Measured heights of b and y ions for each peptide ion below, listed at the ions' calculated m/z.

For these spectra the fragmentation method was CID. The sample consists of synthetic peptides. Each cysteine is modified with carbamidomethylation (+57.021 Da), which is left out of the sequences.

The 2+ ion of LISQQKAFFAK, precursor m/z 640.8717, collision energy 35
458.766, 100 [b8++]
527.788, 98 [y9++]
532.300, 57 [b9++]
916.525, 50 [b8]
1054.568, 33 [y9]
584.330, 30 [y10++]
512.287, 22 [y4]
1134.631, 19 [b10]
583.324, 16 [y5]
711.419, 14 [y6]
839.477, 11 [y7]
1063.594, 11 [b9]
227.175, 9 [b2]
365.218, 9 [y3]
570.325, 9 [b5]
314.207, 6 [b3]
385.232, 6 [b7++]
567.819, 6 [b10++]
218.150, 5 [y2]
769.457, 5 [b7]
442.266, 4 [b4]
967.536, 4 [y8]
698.420, 3 [b6]
356.213, 2 [y6++]
484.272, 2 [y8++]

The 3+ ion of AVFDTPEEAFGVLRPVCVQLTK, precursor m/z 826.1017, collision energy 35
972.025, 100 [y17++]
1153.596, 65 [y20++]
1080.062, 33 [y19++]
1022.548, 22 [y18++]
534.256, 12 [b5]
685.403, 4 [y12++]
944.523, 4 [y8]
758.937, 3 [y13++]
766.891, 3 [b14++]
794.456, 3 [y14++]
550.816, 2 [y9++]
607.358, 2 [y10++]
858.977, 2 [y15++]
923.498, 2 [y16++]
318.181, 1 [b3]
433.208, 1 [b4]

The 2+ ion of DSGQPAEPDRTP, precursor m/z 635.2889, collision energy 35
882.432, 100 [y8]
585.299, 73 [y5]
685.279, 41 [b7]
577.775, 38 [y11++]
388.146, 25 [b4]
1154.544, 15 [y11]
714.342, 11 [y6]
441.719, 10 [y8++]
556.236, 6 [b6]
203.066, 5 [b2]
1053.460, 4 [b10]
505.749, 3 [y9++]
534.259, 3 [y10++]
785.379, 3 [y7]
373.219, 2 [y3]
217.118, 1 [y2]
260.088, 1 [b3]

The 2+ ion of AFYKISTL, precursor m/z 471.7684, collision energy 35
724.424, 100 [y6]
219.113, 31 [b2]
561.361, 13 [y5]
811.435, 9 [b7]
436.250, 7 [y7++]
233.150, 6 [y2]
710.387, 6 [b6]
382.176, 5 [b3]
623.355, 4 [b5]
362.716, 3 [y6++]
320.182, 2 [y3]
433.266, 2 [y4]
510.271, 2 [b4]
406.221, 1 [b7++]

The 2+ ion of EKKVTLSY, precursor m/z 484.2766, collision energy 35
269.113, 100 [y2]
182.081, 75 [y1]
419.755, 65 [y7++]
710.408, 44 [y6]
786.472, 37 [b7]
393.740, 28 [b7++]
699.440, 23 [b6]
382.197, 8 [y3]
582.313, 7 [y5]
386.240, 4 [b3]
586.356, 4 [b5]
258.145, 3 [b2]
350.224, 3 [b6++]
838.503, 1 [y7]

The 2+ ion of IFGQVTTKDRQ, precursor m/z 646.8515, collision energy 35
516.775, 100 [y9++]
748.395, 87 [y6]
590.309, 74 [y10++]
847.463, 49 [y7]
573.817, 38 [b10++]
1032.543, 36 [y9]
303.178, 25 [y2]
990.525, 21 [b9]
418.204, 18 [y3]
546.299, 16 [y4]
261.160, 12 [b2]
545.308, 9 [b5]
446.240, 8 [b4]
488.265, 6 [y8++]
424.235, 5 [y7++]
975.522, 4 [y8]
318.181, 3 [b3]
875.499, 3 [b8]
1146.627, 3 [b10]
1179.612, 2 [y10]
747.404, 1 [b7]

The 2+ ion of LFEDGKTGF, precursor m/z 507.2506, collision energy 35
753.341, 100 [y7]
261.160, 43 [b2]
624.299, 29 [y6]
390.202, 11 [b3]
450.709, 10 [y8++]
166.086, 9 [y1]
424.711, 9 [b8++]
848.415, 9 [b8]
900.410, 6 [y8]
324.155, 5 [y3]
690.346, 3 [b6]
791.393, 3 [b7]
223.108, 2 [y2]
226.629, 2 [y4++]
377.174, 2 [y7++]
452.250, 2 [y4]
562.251, 1 [b5]

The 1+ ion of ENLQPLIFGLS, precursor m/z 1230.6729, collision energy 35
1125.630, 100 [b10]
746.445, 55 [y7]
808.456, 30 [b7]
955.525, 26 [b8]
1012.546, 19 [b9]
695.372, 6 [b6]
874.503, 6 [y8]
987.587, 4 [y9]
649.392, 3 [y6]
582.288, 1 [b5]

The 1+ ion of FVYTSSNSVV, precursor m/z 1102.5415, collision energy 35
985.463, 100 [b9]
886.394, 36 [b8]
856.405, 17 [y8]
799.362, 12 [b7]
693.341, 9 [y7]
685.319, 7 [b6]
598.287, 4 [b5]
511.255, 3 [b4]
592.294, 3 [y6]

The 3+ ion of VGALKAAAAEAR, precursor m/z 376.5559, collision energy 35
514.796, 100 [y11++]
486.285, 75 [y10++]
450.767, 14 [y9++]
246.156, 13 [y2]
446.236, 11 [y4]
157.097, 7 [b2]
341.218, 6 [b4]
341.716, 6 [b8++]
394.225, 6 [y8++]
517.273, 6 [y5]
223.622, 5 [y4++]
682.425, 5 [b8]
611.388, 4 [b7]
228.134, 3 [b3]
259.140, 3 [y5++]
175.119, 2 [y1]
306.197, 2 [b7++]
441.756, 2 [b10++]
477.274, 2 [b11++]
659.347, 2 [y7]
469.313, 1 [b5]
540.350, 1 [b6]
588.310, 1 [y6]